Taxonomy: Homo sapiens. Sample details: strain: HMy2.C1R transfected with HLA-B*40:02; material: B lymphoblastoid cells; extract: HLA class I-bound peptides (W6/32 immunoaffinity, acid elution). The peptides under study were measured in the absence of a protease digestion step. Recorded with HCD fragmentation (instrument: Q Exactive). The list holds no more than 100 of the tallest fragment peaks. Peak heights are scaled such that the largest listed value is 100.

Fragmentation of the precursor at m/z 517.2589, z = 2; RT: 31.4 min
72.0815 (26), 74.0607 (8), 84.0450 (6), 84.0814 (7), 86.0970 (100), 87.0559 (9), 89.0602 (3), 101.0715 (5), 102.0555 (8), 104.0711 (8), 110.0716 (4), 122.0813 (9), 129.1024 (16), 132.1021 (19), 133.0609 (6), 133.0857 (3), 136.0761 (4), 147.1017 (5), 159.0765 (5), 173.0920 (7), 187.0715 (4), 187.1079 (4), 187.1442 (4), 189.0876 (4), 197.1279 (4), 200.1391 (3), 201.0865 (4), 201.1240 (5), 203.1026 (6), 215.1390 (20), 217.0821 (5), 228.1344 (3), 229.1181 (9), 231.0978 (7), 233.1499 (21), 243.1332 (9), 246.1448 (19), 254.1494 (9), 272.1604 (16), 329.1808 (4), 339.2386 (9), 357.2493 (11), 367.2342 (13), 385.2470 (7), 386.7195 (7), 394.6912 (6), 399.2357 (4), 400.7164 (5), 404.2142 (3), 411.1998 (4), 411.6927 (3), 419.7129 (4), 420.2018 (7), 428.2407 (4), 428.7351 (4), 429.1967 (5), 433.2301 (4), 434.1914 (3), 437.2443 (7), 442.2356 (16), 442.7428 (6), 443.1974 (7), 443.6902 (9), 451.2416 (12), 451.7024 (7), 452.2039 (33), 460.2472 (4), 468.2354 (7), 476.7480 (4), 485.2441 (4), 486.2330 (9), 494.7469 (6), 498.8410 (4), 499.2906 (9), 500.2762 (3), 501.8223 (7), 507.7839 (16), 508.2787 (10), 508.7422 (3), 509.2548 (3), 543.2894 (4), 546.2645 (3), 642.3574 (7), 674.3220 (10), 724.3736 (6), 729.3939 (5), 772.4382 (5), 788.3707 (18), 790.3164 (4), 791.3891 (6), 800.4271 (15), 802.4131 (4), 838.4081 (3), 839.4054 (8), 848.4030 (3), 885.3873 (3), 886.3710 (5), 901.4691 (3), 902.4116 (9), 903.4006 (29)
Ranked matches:
* LERM(+15.99)GANNL, very high
Modified residues: oxidation on M4
Calculated monoisotopic mass: 1032.5022 Da
Intensity explained: 40%
Cleavages seen: 6 of 8
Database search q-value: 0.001
Protein match: Heterogeneous nuclear ribonucleoprotein M (HNRNPM, P52272)
Protein positions: 555-563
Precursor neutral mass: 1032.503 Da
Order not fixed by the main ion series: L1-E2, G5-A6
Marked peaks:
84.05  imm E-H2O
86.10  imm L/I
87.06  imm N
102.06  imm E
132.10  y1
215.14  a2
228.13  y2-H2O
229.12  y2-NH3
243.13  b2
246.14  y2
394.69  b7^2+
399.24  b3
443.20  b8-NH3^2+
451.70  b8^2+
452.20  y8-NH3^2+
508.74  precursor-NH3^2+
546.26  b4
674.32  b6
724.37  b7-CH4SO
788.37  b7
791.39  y7
885.39  b8-NH3
902.41  b8
903.40  y8-NH3